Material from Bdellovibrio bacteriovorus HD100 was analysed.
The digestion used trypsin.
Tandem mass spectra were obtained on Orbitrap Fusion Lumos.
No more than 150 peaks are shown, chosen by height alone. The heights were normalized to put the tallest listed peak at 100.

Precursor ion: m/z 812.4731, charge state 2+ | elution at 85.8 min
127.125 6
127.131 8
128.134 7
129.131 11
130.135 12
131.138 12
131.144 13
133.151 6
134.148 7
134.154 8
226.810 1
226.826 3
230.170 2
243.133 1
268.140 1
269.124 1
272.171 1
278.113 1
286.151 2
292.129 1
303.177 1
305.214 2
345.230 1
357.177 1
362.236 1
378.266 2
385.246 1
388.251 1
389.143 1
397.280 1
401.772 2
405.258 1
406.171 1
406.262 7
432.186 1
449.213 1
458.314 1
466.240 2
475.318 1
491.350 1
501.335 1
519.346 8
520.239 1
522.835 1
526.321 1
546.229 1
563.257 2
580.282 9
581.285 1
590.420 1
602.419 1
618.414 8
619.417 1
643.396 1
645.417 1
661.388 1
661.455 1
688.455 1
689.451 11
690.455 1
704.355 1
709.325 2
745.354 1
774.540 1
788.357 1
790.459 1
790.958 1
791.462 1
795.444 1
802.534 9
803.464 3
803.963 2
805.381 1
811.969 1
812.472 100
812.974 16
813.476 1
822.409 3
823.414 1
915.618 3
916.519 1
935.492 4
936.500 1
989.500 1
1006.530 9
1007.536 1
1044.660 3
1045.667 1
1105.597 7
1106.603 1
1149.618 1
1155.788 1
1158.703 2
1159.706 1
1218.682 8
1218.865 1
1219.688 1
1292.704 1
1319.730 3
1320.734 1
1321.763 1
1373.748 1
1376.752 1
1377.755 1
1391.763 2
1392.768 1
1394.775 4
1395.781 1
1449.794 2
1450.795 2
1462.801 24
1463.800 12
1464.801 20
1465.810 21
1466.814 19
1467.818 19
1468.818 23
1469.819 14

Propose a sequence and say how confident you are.
1. [+304.2071]-TLVAILENYQR, 99%

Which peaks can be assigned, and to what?
303.177 is y2 | 466.240 is y3 | 580.282 is y4 | 709.325 is y5 | 822.409 is y6 | 935.492 is y7 | 1006.530 is y8 | 1105.597 is y9 | 1218.682 is y10 | 406.262 is b1 | 519.346 is b2 | 618.414 is b3 | 689.451 is b4 | 802.534 is b5 | 915.618 is b6 | 1044.660 is b7 | 1158.703 is b8 | 1321.763 is b9 | 286.151 is y2-NH3 | 449.213 is y3-NH3 | 563.257 is y4-NH3 | 805.381 is y6-NH3 | 989.500 is y8-NH3 | 501.335 is b2-H2O | 378.266 is a1 | 491.350 is a2 | 590.420 is a3 | 661.455 is a4 | 774.540 is a5 | 803.464 is precursor-H2O++ | 812.472 is precursor++ | 243.133 is internal LE | 278.113 is internal NY | 292.129 is internal YQ | 357.177 is internal LEN | 397.280 is internal LVAI | 406.171 is internal NYQ | 520.239 is internal LENY | 305.214 is whole tag | 127.125 is tag reporter | 127.131 is tag reporter | 128.134 is tag reporter | 129.131 is tag reporter | 130.135 is tag reporter | 131.138 is tag reporter | 131.144 is tag reporter | 133.151 is tag reporter | 134.148 is tag reporter | 134.154 is tag reporter | 581.285 is y4 isotope | 619.417 is b3 isotope | 690.455 is b4 isotope | 803.963 is precursor-H2O++ isotope | 812.974 is precursor++ isotope | 813.476 is precursor++ 2nd isotope | 823.414 is y6 isotope | 936.500 is y7 isotope | 1007.536 is y8 isotope | 1045.667 is b7 isotope | 1106.603 is y9 isotope | 1159.706 is b8 isotope | 1219.688 is y10 isotope

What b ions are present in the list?
b1, b2, b3, b4, b5, b6, b7, b8 and b9.